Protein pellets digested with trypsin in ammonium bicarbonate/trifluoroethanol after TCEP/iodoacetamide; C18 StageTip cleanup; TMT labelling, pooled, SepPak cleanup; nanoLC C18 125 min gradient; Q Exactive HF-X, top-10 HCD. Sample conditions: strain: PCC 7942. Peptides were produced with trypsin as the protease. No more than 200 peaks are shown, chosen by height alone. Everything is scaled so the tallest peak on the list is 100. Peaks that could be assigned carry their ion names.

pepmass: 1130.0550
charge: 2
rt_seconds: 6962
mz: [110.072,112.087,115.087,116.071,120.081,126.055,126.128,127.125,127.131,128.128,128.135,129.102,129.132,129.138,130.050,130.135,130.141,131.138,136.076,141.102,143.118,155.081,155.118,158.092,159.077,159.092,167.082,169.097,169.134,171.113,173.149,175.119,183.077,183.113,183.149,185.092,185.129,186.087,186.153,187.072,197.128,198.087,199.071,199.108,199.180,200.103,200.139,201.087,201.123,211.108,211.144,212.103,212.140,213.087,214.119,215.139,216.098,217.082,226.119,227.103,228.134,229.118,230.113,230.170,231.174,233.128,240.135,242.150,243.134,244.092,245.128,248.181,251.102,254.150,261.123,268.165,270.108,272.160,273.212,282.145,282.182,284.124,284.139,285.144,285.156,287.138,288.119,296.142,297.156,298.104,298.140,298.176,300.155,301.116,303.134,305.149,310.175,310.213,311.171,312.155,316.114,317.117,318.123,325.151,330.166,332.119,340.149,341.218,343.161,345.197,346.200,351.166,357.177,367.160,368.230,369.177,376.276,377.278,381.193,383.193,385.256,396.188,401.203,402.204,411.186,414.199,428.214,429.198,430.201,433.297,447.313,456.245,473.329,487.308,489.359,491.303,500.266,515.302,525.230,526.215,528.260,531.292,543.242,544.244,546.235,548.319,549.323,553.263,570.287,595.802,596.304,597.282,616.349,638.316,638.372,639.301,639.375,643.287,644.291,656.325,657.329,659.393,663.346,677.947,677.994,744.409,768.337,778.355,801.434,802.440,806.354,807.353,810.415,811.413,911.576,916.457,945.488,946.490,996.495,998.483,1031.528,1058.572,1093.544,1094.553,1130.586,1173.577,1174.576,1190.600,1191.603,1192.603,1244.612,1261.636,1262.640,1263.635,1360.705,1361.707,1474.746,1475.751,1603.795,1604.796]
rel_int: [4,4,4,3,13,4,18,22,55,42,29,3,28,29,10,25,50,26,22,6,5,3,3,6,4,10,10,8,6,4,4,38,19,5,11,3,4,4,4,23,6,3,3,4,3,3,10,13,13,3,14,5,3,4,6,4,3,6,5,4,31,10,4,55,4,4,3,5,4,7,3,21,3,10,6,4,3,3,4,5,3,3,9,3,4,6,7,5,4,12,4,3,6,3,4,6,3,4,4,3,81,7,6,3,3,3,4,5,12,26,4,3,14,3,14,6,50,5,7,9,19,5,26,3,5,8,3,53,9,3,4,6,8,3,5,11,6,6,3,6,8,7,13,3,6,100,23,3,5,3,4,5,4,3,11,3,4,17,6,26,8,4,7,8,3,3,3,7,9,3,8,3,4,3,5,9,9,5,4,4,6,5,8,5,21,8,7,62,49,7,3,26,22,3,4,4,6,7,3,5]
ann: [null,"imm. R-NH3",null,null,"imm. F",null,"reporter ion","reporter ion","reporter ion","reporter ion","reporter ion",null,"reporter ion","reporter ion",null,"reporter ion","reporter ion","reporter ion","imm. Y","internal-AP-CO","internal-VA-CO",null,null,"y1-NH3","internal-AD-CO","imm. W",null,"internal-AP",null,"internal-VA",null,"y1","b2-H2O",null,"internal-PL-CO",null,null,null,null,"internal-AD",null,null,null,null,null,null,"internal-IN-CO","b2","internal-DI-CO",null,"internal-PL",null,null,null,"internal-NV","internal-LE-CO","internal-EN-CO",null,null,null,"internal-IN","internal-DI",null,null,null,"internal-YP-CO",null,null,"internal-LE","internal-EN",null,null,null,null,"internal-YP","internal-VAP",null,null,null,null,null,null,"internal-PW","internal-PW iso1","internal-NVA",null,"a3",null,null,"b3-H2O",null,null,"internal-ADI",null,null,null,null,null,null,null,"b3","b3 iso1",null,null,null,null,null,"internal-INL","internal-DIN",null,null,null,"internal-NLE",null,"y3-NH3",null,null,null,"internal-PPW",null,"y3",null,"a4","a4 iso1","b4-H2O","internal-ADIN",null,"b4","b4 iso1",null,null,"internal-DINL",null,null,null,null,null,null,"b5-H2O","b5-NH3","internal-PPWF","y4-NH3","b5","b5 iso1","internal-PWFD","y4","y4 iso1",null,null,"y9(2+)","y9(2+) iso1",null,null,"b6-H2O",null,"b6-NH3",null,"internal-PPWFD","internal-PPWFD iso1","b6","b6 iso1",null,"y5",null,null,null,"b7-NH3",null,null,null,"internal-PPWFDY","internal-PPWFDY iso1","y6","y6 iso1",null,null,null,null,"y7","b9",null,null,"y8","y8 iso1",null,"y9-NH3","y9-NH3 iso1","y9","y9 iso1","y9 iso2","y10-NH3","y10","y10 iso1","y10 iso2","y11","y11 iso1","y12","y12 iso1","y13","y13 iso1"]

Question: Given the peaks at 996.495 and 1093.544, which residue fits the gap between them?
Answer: The gap amounts to 97.049; the matching residue is proline (P) at residue mass 97.053.

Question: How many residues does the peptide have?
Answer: 19 amino acid residues.

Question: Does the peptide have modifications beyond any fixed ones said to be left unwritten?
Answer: Affirmative: acetylation on the N-terminus.

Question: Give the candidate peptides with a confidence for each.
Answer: [Acetyl]-SADINLENVAPPWFDYPLR
Match probability: 0.99
Also possible: none

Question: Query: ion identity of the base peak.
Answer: m/z 548.319, ion y4, the last 4 residues (YPLR), charge 1+.

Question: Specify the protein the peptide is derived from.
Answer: Thioesterase domain-containing protein (Synpcc7942_0701, Q31QD6), residues 2 to 20.

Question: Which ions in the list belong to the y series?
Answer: y1, y3, y4, y5, y6, y7, y8, y9, y10, y11, y12 and y13.